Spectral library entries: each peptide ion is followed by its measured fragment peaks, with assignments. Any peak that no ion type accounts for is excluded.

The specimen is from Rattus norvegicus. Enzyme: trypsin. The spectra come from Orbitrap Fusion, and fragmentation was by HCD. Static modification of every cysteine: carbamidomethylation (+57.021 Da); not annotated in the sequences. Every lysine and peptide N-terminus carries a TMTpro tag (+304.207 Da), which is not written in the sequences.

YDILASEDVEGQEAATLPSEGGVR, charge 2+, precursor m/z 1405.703
158.092 7 y1-NH3
175.119 26 y1
240.098 43 int(QE-H2O)
258.108 30 int(QE)
305.214 19 intact tag
314.134 13 int(PSE)
329.146 12 int(QEA)
388.231 34 y4
440.283 21 a1
468.278 28 b1
527.245 19 int(PSEGGV)
583.305 100 b2
684.330 10 y7-NH3
696.388 49 b3
701.357 59 y7
809.473 32 b4
880.509 24 b5
915.491 9 y9
1057.564 17 y11
1211.611 9 b8
1371.686 18 y14
1439.720 10 b10
Posterior probability: 0.99

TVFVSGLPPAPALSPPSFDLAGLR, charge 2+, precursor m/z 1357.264
175.119 33 y1
266.150 17 int(PPA)
305.214 39 intact tag
308.196 12 int(LPP)
328.201 12 y3-NH3
406.262 65 b1
477.337 13 a2
505.330 60 b2
529.346 100 y5
624.404 23 a3
652.398 82 b3
751.467 31 b4
853.468 28 y17++
877.509 24 b6-H2O
895.521 96 b6
980.609 22 a7
1008.604 49 b7
1072.576 40 y10
1159.604 22 y11
1440.785 23 y14
1608.868 21 y16
1705.925 45 y17
Posterior probability: 0.99